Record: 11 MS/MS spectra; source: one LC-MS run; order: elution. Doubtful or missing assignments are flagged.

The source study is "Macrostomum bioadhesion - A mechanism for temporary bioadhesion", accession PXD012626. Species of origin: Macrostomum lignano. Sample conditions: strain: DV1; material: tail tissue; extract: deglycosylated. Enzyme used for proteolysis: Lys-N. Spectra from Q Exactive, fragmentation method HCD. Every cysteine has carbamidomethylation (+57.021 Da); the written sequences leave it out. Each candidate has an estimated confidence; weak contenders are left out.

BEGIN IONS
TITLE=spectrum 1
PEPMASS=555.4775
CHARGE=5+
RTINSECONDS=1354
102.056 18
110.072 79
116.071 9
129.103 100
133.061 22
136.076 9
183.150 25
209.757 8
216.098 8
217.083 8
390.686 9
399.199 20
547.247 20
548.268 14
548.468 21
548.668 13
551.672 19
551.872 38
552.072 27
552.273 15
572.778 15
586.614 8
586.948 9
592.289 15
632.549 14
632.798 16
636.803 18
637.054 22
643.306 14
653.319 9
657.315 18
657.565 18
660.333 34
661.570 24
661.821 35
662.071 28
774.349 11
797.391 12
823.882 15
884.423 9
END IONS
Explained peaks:
mz,ion
133.061,y1 +N
547.247,y4 +REE
660.333,y5 +L
797.391,y6 +H
399.199,y6^2
884.423,y7 +S
592.289,b15^3
643.306,y5-NH3
390.686,y6-NH3^2
551.672,precursor-NH3^5
102.056,E immonium
110.072,H immonium
551.872,precursor-NH3^5 isotope
552.072,precursor-NH3^5 2nd isotope
552.273,precursor-NH3^5 3rd isotope
Assignment: KVQEARTTNTRDNMELSHLREEN with an M+2 precursor
Reliability: 0.85
Lower-ranked matches: none
Elemental formula: C111H187N39O42S; Theoretical neutral mass: 2770.3417 Da; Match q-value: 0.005; Order taken from the database: K1-E15, R20-E22

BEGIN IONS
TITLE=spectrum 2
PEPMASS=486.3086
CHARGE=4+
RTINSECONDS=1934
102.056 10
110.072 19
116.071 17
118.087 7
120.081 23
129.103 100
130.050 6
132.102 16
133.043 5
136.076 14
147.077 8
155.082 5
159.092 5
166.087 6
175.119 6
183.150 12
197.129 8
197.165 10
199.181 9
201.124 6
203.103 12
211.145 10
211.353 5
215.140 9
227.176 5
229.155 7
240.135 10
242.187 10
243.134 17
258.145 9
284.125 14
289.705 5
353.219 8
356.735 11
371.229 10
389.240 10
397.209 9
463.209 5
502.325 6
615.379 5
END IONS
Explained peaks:
mz,ion
132.102,y1 +L
389.240,y3 +KE
502.325,y4 +I
356.735,y6^2 +PL
129.103,b2^2 +KK
242.187,b4^2 +IL
615.379,b10^2
243.134,y2-H2O
371.229,y3-H2O
183.150,internal-PL-CO
199.181,internal-IL-CO
211.145,internal-PL
227.176,internal-IL
240.135,internal-KE-H2O
258.145,internal-KE
102.056,E immonium
110.072,H immonium
Assignment: KKILEINPRHPLIKEL with an M+1 precursor
Reliability: 0.90
Lower-ranked matches: none
Elemental formula: C90H157N25O22; Theoretical neutral mass: 1940.1935 Da; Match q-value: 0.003; Order taken from the database: E5-H10, P11-L12, K14-E15

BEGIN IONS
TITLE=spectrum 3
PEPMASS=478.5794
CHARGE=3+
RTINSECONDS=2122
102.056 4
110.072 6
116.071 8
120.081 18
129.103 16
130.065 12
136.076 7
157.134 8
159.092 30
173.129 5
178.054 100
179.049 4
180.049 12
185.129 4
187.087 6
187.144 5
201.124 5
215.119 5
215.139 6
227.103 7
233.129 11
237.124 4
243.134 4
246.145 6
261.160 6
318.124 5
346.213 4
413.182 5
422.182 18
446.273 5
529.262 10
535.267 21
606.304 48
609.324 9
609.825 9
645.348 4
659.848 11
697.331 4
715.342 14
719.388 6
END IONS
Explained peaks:
mz,ion
179.049,y1 +C
422.182,y3 +SR
535.267,y4 +L
606.304,y5 +A
719.388,y6 +I
529.262,b5
715.342,b6 +W
318.124,y2-NH3
697.331,b6-H2O
413.182,internal-PEW
102.056,E immonium
159.092,W immonium
Assignment: KSSPEWIALSRC
Reliability: 0.99
Lower-ranked matches: none
Elemental formula: C62H100N18O19S; Theoretical neutral mass: 1432.7133 Da; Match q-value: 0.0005; Termini: one end was not made by the enzyme; Order taken from the database: K1-E5, S10-R11

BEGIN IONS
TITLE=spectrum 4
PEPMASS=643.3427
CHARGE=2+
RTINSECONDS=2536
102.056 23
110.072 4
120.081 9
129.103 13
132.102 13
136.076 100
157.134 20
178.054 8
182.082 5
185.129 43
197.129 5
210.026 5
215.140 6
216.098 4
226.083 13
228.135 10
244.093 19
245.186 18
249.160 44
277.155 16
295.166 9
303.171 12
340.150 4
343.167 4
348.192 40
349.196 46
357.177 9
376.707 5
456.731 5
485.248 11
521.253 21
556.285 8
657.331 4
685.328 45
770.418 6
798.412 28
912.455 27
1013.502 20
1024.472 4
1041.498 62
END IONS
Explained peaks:
mz,ion
132.102,y1 +L
245.186,y2 +L
485.248,b4
556.285,b5 +A
685.328,b6 +E
343.167,b6^2
798.412,b7 +L
912.455,b8 +N
456.731,b8^2
1041.498,b9 +E
521.253,b9^2
1024.472,b9-NH3
657.331,a6
770.418,a7
1013.502,a9
357.177,internal-ELN
102.056,E immonium
Assignment: VRNDAELNELL
Reliability: 0.99
Lower-ranked matches: none
Elemental formula: C54H92N16O20; Theoretical neutral mass: 1284.6674 Da; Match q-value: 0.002; Termini: one end was not made by the enzyme; Order taken from the database: V1-D4

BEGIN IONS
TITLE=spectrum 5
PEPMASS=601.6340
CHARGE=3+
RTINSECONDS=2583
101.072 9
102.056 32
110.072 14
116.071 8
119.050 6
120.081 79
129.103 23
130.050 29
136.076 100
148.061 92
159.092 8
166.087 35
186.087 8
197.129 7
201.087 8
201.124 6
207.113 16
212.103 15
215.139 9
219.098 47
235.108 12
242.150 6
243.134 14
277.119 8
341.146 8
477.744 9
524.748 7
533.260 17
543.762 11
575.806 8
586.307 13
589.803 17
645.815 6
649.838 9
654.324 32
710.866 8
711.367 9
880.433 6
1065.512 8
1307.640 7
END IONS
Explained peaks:
mz,ion
148.061,y1 +E
219.098,y2 +A
880.433,b7
1065.512,b9 +GQ
533.260,b9^2
589.803,b10^2 +I
1307.640,b11 +E
654.324,b11^2
710.866,b12^2 +I
130.050,y1-H2O
201.087,y2-H2O
524.748,b9-NH3^2
645.815,b11-NH3^2
186.087,internal-GQ
207.113,internal-YA-CO
215.139,internal-IE-CO
235.108,internal-YA
242.150,internal-QI
243.134,internal-IE
277.119,internal-FE
101.072,Q immonium
102.056,E immonium
120.081,F immonium
136.076,Y immonium
711.367,b12^2 isotope
Assignment: KRFGFEDGQIEIYAE with an M+1 precursor
Reliability: 0.99
Lower-ranked matches: none
Elemental formula: C82H120N20O26; Theoretical neutral mass: 1800.8683 Da; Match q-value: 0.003; Order taken from the database: K1-D7, G8-Q9

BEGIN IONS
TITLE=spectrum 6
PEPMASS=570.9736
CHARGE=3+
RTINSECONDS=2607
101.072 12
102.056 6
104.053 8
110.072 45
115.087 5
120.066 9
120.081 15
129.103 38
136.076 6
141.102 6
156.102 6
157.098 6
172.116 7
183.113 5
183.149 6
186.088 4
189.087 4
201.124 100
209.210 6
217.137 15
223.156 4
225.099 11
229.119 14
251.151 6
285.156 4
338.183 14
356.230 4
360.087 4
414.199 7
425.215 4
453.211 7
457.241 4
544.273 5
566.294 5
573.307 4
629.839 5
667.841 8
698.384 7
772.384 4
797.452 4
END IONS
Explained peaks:
mz,ion
120.066,y1 +T
457.241,y4 +HIS
544.273,y5 +S
772.384,y7 +DL
229.119,b2 +DI
414.199,b4 +QG
698.384,b7 +VKG
797.452,b8 +V
102.056,y1-H2O
189.087,y2-H2O
201.124,a2
129.103,internal-GV-CO
157.098,internal-GV
186.088,internal-QG
223.156,internal-HI-CO
225.099,internal-SH
251.151,internal-HI
285.156,internal-QGV
338.183,internal-LSH
356.230,internal-KGVA
425.215,internal-SHIS
453.211,internal-DLSH
101.072,Q immonium
110.072,H immonium
Assignment: DIQGVKGVAADLSHIST
Reliability: 0.99
Lower-ranked matches: none
Elemental formula: C73H123N21O26; Theoretical neutral mass: 1709.8948 Da; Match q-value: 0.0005; Termini: one end was not made by the enzyme; Order taken from the database: D1-I2, Q3-G4, V5-G7, D11-L12, H14-S16

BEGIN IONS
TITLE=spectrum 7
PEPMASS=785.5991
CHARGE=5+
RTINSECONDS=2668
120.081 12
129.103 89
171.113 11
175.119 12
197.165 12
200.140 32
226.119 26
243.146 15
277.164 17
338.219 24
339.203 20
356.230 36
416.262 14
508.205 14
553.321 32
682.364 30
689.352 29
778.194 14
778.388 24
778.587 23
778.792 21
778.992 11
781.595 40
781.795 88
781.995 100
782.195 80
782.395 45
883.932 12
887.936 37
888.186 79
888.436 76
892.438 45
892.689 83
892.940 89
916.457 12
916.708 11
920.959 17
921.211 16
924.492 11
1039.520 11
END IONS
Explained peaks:
mz,ion
175.119,y1 +R
416.262,y3 +QL
553.321,y4 +H
277.164,y4^2
682.364,y5 +E
924.492,y7 +EI
1039.520,y8 +D
689.352,y17^3
243.146,b2 +KN
356.230,b3 +L
226.119,b2-NH3
338.219,b3-H2O
339.203,b3-NH3
781.595,precursor-H2O^5
781.795,precursor-NH3^5
781.995,precursor-NH3^5 isotope
782.195,precursor-NH3^5 2nd isotope
782.395,precursor-NH3^5 3rd isotope
Assignment: KNLPTDTVNECLTVRDGRRSIDNVEDEIEHQLR with an M+2 precursor
Reliability: 0.90
Lower-ranked matches: none
Elemental formula: C161H269N53O59S; Theoretical neutral mass: 3920.9399 Da; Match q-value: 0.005; Order taken from the database: K1-N2, P4-D16, G17-E25, E27-I28, Q31-L32

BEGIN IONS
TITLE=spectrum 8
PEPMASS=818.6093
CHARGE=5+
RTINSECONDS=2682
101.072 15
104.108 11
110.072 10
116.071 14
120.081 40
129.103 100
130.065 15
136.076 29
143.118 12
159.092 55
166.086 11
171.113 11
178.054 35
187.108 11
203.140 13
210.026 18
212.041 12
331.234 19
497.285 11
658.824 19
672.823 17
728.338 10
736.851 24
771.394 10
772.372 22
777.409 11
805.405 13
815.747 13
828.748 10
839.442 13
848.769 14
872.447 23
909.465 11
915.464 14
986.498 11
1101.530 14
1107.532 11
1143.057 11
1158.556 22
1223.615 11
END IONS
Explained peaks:
mz,ion
203.140,y2 +AI
331.234,y3 +K
777.409,y21^3
815.747,y22^3 +D
848.769,y23^3 +V
872.447,y24^3 +A
497.285,b4
839.442,b8
986.498,b9 +F
1101.530,b10 +D
1158.556,b11 +G
672.823,b12^2 +W
736.851,b13^2 +Q
772.372,b14^2 +A
728.338,b13-NH3^2
143.118,internal-LG-CO
171.113,internal-LG
101.072,Q immonium
120.081,F immonium
159.092,W immonium
Assignment: KRPDLGGDFDGWQAVDATPQERSDSIFRTGPCPVKAI with an M+2 precursor
Reliability: 0.70
Lower-ranked matches: KRPDLGGDFDGWQAVDATPQ(deam)ERSDSIFRTGPCPVKAI with an M+1 precursor - 0.20
The extra dalton could be deamidation or an isotope peak.

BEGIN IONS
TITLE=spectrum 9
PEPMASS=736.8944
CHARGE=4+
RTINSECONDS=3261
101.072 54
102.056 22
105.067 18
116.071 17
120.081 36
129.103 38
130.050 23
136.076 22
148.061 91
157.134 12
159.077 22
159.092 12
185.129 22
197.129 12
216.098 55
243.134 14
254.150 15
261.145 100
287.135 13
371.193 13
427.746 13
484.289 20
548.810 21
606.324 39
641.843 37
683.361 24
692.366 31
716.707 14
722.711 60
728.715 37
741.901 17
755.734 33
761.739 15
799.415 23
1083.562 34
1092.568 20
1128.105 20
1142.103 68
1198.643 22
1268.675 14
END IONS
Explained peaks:
mz,ion
148.061,y1 +E
261.145,y2 +L
427.746,b7^2
484.289,b8^2 +L
548.810,b9^2 +E
606.324,b10^2 +D
641.843,b11^2 +A
692.366,b12^2 +T
741.901,b13^2 +V
799.415,b14^2 +D
1092.568,b19^2
728.715,b19^3
1142.103,b20^2 +V
761.739,b20^3
1198.643,b21^2 +L
130.050,y1-H2O
243.134,y2-H2O
371.193,y3-H2O
683.361,b12-H2O^2
1083.562,b19-H2O^2
1268.675,b23-H2O^2
157.134,internal-LA-CO
159.077,internal-AS
185.129,internal-LA
216.098,internal-SQ
287.135,internal-ASQ
101.072,Q immonium
102.056,E immonium
Assignment: KQRLQAELEDATVDLERSTVLASQLE with an M+2 precursor
Reliability: 0.99
Lower-ranked matches: none
Elemental formula: C124H212N36O46; Theoretical neutral mass: 2941.5356 Da; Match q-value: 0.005; Order taken from the database: K1-E7, L15-T19, A22-Q24

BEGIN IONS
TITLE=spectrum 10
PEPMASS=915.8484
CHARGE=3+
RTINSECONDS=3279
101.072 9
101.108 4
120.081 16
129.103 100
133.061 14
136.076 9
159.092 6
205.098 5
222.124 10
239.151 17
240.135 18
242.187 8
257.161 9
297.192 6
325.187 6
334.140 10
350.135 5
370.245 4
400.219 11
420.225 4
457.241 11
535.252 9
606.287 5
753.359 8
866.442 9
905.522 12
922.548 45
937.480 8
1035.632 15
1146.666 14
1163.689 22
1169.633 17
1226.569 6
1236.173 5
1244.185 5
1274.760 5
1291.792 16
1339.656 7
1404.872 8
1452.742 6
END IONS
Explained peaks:
mz,ion
133.061,y1 +N
400.219,y4 +PGL
457.241,y5 +G
922.548,y9
1035.632,y10 +I
1163.689,y11 +Q
1291.792,y12 +K
1404.872,y13 +I
1244.185,y23^2
257.161,b2 +KQ
420.225,b3 +Y
535.252,b4 +D
606.287,b5 +A
753.359,b6 +F
866.442,b7 +L
937.480,b8 +A
1226.569,b11 +SDS
1339.656,b12 +I
1452.742,b13 +I
905.522,y9-NH3
1146.666,y11-NH3
1274.760,y12-NH3
239.151,b2-H2O
240.135,b2-NH3
101.108,a1
242.187,internal-IK
325.187,internal-LGPG
334.140,internal-DAF
350.135,internal-YDA
370.245,internal-IKQ
101.072,Q immonium
120.081,F immonium
136.076,Y immonium
Assignment: KQYDAFLASDSIIKQIPRVLGPGLN with an M+2 precursor
Reliability: 0.99
Lower-ranked matches: none
Elemental formula: C125H203N33O36; Theoretical neutral mass: 2742.5068 Da; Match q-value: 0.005; Order taken from the database: K1-Q2, S9-S11, P17-L20, P22-L24

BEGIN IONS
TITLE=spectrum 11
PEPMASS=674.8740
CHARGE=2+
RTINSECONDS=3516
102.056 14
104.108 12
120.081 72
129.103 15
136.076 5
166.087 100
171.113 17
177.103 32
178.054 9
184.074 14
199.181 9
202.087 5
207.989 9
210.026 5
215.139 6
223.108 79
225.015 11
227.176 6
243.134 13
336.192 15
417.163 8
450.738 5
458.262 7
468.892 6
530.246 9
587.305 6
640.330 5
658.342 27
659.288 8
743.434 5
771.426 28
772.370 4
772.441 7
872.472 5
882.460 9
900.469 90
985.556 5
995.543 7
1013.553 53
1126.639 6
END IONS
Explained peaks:
mz,ion
166.087,y1 +F
223.108,y2 +G
336.192,y3 +L
458.262,b4
587.305,b5 +E
658.342,b6 +A
771.426,b7 +I
900.469,b8 +E
450.738,b8^2
1013.553,b9 +I
1126.639,b10 +L
640.330,b6-H2O
882.460,b8-H2O
995.543,b9-H2O
743.434,a7
872.472,a8
985.556,a9
171.113,internal-LG
199.181,internal-IL-CO
215.139,internal-LT
227.176,internal-IL
243.134,internal-IE
417.163,internal-TDEA
102.056,E immonium
120.081,F immonium
Assignment: KLTDEAIEILGF
Reliability: 0.99
Lower-ranked matches: none
Elemental formula: C62H101N13O20; Theoretical neutral mass: 1347.7286 Da; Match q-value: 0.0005; Termini: one end was not made by the enzyme; Order taken from the database: K1-D4